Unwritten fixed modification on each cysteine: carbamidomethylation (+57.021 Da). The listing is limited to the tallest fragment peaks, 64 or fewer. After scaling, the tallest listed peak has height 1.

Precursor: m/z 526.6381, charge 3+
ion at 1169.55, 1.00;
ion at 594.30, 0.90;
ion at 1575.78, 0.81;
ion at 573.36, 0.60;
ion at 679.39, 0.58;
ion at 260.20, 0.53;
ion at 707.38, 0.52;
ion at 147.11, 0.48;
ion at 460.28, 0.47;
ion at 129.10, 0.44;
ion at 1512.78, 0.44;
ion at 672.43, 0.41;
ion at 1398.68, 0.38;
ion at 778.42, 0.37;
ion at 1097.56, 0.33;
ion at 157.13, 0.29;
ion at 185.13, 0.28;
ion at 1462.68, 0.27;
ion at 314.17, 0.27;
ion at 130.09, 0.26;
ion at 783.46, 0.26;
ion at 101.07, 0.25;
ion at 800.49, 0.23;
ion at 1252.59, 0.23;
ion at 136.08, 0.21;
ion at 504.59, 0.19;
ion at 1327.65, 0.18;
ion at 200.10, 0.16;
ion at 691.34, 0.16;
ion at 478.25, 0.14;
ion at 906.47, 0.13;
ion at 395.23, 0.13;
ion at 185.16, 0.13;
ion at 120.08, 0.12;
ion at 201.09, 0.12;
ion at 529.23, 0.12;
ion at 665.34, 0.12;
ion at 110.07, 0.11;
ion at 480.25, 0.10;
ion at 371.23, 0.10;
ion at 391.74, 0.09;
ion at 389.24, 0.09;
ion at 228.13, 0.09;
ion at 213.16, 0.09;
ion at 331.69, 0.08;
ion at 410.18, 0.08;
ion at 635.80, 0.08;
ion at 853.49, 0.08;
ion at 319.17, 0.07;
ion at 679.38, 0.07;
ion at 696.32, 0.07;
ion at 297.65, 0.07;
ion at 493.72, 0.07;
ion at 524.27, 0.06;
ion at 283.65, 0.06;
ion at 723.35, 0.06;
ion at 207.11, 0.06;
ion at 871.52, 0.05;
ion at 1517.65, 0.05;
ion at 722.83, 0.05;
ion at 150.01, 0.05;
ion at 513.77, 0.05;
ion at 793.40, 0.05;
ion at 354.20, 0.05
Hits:
* LASHANIAQVLAELK (prob. 0.99)
Elemental formula: C70H120N20O21; Matched intensity: 60%; Backbone bonds with an ion: 11 of 14; Protein match: AP complex subunit beta (ap2b1, Q6NYJ9); Protein positions: 345-359; Neutral mass: 1576.892 Da
Peak labels:
Imm-Q	101.07
Imm-H	110.07
y1-H2O	129.10
y1-NH3	130.09
y1	147.11
a2	157.13
b2	185.13
int(VL-CO)	185.16
int(AQ)	200.10
int(AE)	201.09
int(VL)	213.16
int(NI)	228.13
y2	260.20
b6++	297.65
int(LAE)	314.17
b7++	354.20
y3-H2O	371.23
y3	389.24
y7-H2O++	391.74
int(SHAN)	410.18
y4	460.28
b5	480.25
y5	573.36
b6	594.30
y6	672.43
a7	679.39
b7	707.38
b8	778.42
y7-NH3	783.46
y7	800.49
y8	871.52
b9	906.47

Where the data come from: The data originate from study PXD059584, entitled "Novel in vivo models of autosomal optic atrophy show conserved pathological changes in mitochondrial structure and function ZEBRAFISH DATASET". Material from Danio rerio was analysed. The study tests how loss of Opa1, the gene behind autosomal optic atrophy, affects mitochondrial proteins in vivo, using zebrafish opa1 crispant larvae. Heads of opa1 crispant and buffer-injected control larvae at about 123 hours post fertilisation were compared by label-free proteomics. The protease used was trypsin. MS instrument: Q Exactive. Fragments with a clear isotope pattern were recalculated as singly charged ions.